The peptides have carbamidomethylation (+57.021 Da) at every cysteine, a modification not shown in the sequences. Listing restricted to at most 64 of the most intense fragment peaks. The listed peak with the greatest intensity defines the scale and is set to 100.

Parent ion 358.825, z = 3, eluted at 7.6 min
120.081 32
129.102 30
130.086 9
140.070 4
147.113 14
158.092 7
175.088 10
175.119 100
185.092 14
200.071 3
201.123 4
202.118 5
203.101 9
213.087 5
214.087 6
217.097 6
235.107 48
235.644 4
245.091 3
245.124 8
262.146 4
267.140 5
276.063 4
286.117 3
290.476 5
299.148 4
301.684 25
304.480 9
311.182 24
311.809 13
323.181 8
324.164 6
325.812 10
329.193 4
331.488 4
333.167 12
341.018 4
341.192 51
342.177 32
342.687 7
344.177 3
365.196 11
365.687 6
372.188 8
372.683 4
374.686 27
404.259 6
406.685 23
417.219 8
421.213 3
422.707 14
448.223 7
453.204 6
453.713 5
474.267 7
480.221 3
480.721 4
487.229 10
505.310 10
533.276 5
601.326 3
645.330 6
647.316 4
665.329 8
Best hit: DFM[+15.9949]DQM[+15.9949]KK [firm]
Modified residues: oxidation on M3 and oxidation on M6
Elemental formula: C44H71N11O16S2
Calculated monoisotopic mass: 1073.4522 Da
Intensity explained: 33%
Bond coverage: 4 of 7
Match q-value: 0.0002
Observed mass: 1073.453 Da
Order not fixed by the main ion series: D4-K7
Annotated peaks: 147.113 (y1); 665.329 (y5); 333.167 (y5^2); 406.685 (y6^2); 480.221 (y7^2); 129.102 (y1-H2O); 130.086 (y1-NH3); 533.276 (y4-NH3); 267.140 (y4-NH3^2); 601.326 (y5-CH4SO); 647.316 (y5-H2O); 324.164 (y5-H2O^2); 374.686 (y6-CH4SO^2); 448.223 (y7-CH4SO^2); 245.091 (b2-H2O); 235.107 (a2); 120.081 (imm F); 480.721 (y7^2 M+1)

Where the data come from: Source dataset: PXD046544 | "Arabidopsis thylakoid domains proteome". Species sampled: Arabidopsis thaliana. The study maps the protein composition of thylakoid membrane domains (grana, grana margins or connecting domain, curvature, stroma lamellae) in Arabidopsis. Thylakoids were fractionated by digitonin solubilisation and differential centrifugation, and fractions were analysed by shotgun proteomics. The two runs here are a grana and a stroma lamellae fraction. Conditions of this sample: strain: Col-0; genotype: wild type; material: thylakoid stroma lamellae fraction. Cleaved with trypsin. MS/MS on Q Exactive, fragmentation by HCD.